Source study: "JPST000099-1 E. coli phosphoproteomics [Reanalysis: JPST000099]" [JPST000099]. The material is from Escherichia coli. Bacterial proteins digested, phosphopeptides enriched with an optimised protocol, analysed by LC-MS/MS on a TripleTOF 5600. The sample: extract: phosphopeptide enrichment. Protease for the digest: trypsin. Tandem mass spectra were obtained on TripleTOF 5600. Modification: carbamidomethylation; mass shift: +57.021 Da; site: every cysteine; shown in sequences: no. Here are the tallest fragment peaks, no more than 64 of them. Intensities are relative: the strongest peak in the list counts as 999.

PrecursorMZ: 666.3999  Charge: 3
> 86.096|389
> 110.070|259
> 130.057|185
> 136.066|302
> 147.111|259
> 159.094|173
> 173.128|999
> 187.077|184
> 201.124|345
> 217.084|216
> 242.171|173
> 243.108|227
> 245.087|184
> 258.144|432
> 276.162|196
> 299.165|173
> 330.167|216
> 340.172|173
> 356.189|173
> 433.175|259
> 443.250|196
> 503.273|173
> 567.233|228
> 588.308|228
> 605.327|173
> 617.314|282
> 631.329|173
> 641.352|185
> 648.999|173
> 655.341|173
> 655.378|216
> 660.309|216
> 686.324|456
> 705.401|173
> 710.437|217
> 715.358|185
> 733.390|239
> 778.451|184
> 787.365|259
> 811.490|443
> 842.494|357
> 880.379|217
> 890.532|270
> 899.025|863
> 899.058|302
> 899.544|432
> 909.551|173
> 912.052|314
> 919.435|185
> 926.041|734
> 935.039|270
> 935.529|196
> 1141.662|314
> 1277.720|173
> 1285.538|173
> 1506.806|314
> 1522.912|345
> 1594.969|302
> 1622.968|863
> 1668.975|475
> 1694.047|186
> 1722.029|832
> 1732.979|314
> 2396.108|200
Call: SILSELVRQDRLIVVEK (highly likely, 90%)
Molecular formula: C88H157N25O27; Calculated mass: 1996.1681 Da; Bond coverage: 5 of 16; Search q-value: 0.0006; Source protein: Large ribosomal subunit protein uL4 (rplD, P60725); Position in protein: 107-123
Peaks accounted for: a2 at 173.128 | y15++ at 899.025 | b14 at 1622.968 | b15 at 1722.029 | b16++ at 926.041 | y2-H2O at 258.144 | Imm-L/I at 86.096 | y14++ at 842.494 | b2 at 201.124 | a14 at 1594.969 | y15-NH3++ at 890.532 | y1 at 147.111 | internal LSE at 330.167 | internal ILSE at 443.250 | a15 at 1694.047